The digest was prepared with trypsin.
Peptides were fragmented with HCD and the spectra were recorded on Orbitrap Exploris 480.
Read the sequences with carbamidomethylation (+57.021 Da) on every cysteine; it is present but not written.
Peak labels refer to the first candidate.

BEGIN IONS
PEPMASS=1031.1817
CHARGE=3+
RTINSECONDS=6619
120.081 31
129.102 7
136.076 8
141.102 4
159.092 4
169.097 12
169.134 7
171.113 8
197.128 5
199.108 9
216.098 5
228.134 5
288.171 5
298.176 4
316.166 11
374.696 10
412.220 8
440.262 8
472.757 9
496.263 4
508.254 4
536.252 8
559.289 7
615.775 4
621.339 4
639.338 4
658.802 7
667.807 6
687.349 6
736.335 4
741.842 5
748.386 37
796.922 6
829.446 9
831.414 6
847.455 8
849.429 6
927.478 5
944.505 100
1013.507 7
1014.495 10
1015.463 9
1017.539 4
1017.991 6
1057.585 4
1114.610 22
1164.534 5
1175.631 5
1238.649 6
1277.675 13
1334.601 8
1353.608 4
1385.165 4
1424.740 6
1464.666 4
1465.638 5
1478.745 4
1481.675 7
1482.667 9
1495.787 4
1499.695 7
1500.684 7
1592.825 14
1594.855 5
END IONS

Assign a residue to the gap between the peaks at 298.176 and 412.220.
The residue mass of asparagine (N) is 114.043, which matches the gap of 114.044.

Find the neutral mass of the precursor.
3090.523 Da; that is (m/z − 1.00728) times 3.

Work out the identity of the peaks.
748.386 -> y6 | 374.696 -> y6(2+) | 847.455 -> y7 | 944.505 -> y8 | 472.757 -> y8(2+) | 1057.585 -> y9 | 1114.610 -> y10 | 1277.675 -> y11 | 639.338 -> y11(2+) | 1424.740 -> y12 | 1495.787 -> y13 | 1592.825 -> y14 | 796.922 -> y14(2+) | 199.108 -> b2 | 298.176 -> b3 | 412.220 -> b4 | 559.289 -> b5 | 687.349 -> b6 | 1164.534 -> b10 | 1499.695 -> b13 | 927.478 -> y8-NH3 | 1478.745 -> y13-NH3 | 1334.601 -> b12-H2O | 1481.675 -> b13-H2O | 1482.667 -> b13-NH3 | 171.113 -> a2 | 141.102 -> internal-PA-CO | 169.097 -> internal-PA | 169.134 -> internal-PV-CO | 197.128 -> internal-PV | 216.098 -> internal-NT | 316.166 -> internal-FPA | 496.263 -> internal-PNQR | 536.252 -> internal-PAFYG | 120.081 -> imm. F | 136.076 -> imm. Y

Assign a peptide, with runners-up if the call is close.
  TPVNFQFNTDTSFPAFYGIPVPNQRHP: probable

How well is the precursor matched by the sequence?
Taking 1031.1735 as the calculated m/z, the error equals +7.9 ppm.